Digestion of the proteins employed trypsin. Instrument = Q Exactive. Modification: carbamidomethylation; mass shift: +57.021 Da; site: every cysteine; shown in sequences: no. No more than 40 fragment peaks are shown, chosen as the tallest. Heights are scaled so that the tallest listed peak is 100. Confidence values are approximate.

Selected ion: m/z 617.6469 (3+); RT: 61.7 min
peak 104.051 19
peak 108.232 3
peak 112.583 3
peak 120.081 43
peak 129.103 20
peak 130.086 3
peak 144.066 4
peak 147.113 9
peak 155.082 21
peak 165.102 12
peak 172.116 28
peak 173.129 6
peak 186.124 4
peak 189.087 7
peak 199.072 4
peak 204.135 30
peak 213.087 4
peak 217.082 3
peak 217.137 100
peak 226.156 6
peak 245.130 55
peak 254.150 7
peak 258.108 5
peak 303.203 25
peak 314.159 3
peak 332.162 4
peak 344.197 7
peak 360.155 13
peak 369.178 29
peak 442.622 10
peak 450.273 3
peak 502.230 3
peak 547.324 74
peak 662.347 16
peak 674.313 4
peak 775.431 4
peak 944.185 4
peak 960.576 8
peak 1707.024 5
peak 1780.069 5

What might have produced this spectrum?
MISSTPGVDTSLDPFVGK [99%]

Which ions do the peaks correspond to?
{"217.137": "a2", "547.324": "y5", "245.130": "b2", "120.081": "Imm-F", "204.135": "y2", "369.178": "internal PGVD", "303.203": "y3", "155.082": "internal PG", "129.103": "y1-H2O", "104.051": "Imm-M", "662.347": "y6", "360.155": "internal DPF", "147.113": "y1", "254.150": "internal PGV", "344.197": "internal PFV", "189.087": "internal ST", "213.087": "internal DP", "199.072": "internal DT-H2O", "186.124": "y2-H2O", "775.431": "y7", "674.313": "b7", "332.162": "b3", "314.159": "b3-H2O", "502.230": "b5-H2O", "217.082": "internal DT", "450.273": "y4", "130.086": "y1-NH3"}

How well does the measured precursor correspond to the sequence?
A theoretical m/z of 617.6450 puts the error at +3.1 ppm.

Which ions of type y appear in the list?
y1, y2, y3, y4, y5, y6 and y7.

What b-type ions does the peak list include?
b2, b3 and b7.